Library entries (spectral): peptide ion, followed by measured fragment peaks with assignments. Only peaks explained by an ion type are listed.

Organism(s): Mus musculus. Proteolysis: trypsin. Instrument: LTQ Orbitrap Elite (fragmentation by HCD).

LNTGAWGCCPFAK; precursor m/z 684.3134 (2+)
- m/z 725.309 int 999 ion y7
- m/z 911.388 int 804 ion y8
- m/z 462.270 int 724 ion y4
- m/z 228.134 int 628 ion b2
- m/z 120.081 int 443 ion imm. F
- m/z 159.091 int 429 ion imm. W
- m/z 1039.443 int 330 ion y10
- m/z 129.102 int 326 ion y1-H2O
- m/z 1140.493 int 295 ion y11
- m/z 211.107 int 281 ion b2-NH3
- m/z 218.150 int 213 ion y2
- m/z 982.423 int 205 ion y9
- m/z 565.280 int 199 ion y5
- m/z 200.139 int 185 ion a2
- m/z 316.165 int 159 ion internal-PFA
- m/z 230.113 int 159 ion internal-TGA
- m/z 668.284 int 156 ion y6
- m/z 212.102 int 148 ion internal-TGA-H2O
- m/z 344.156 int 132 ion internal-NTGA
- m/z 147.112 int 131 ion y1
- m/z 273.119 int 108 ion internal-NTG
- m/z 130.086 int 92 ion y1-NH3
- m/z 329.183 int 88 ion b3
Estimated probability: 99%

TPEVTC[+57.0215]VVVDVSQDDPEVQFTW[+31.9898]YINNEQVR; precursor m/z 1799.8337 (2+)
- m/z 427.217 int 999 ion b4
- m/z 759.370 int 827 ion y6
- m/z 326.169 int 674 ion internal-PEV
- m/z 886.428 int 521 ion b8
- m/z 787.360 int 501 ion b7
- m/z 510.255 int 432 ion b5-H2O
- m/z 409.206 int 429 ion b4-H2O
- m/z 1954.943 int 416 ion y15
- m/z 528.267 int 380 ion b5
- m/z 199.107 int 327 ion b2
- m/z 328.148 int 326 ion b3
- m/z 330.164 int 313 ion internal-EVT
- m/z 645.331 int 304 ion y5
- m/z 1100.520 int 288 ion b10
- m/z 1629.766 int 279 ion y12
- m/z 872.452 int 272 ion y7
- m/z 175.118 int 268 ion y1
- m/z 1501.698 int 242 ion y11
- m/z 361.152 int 238 ion internal-VTC[+57.0215]
- m/z 402.246 int 238 ion y3
- m/z 460.220 int 226 ion internal-VTC[+57.0215]V
- m/z 985.499 int 225 ion b9
- m/z 688.290 int 222 ion b6
- m/z 1354.628 int 218 ion y10
- m/z 769.354 int 198 ion b7-H2O
- m/z 1253.594 int 188 ion y9
- m/z 312.154 int 182 ion internal-EVT-H2O
- m/z 686.318 int 179 ion internal-PEVTC[+57.0215]V
- m/z 1035.508 int 177 ion y8
- m/z 868.413 int 177 ion b8-H2O
Estimated probability: 90%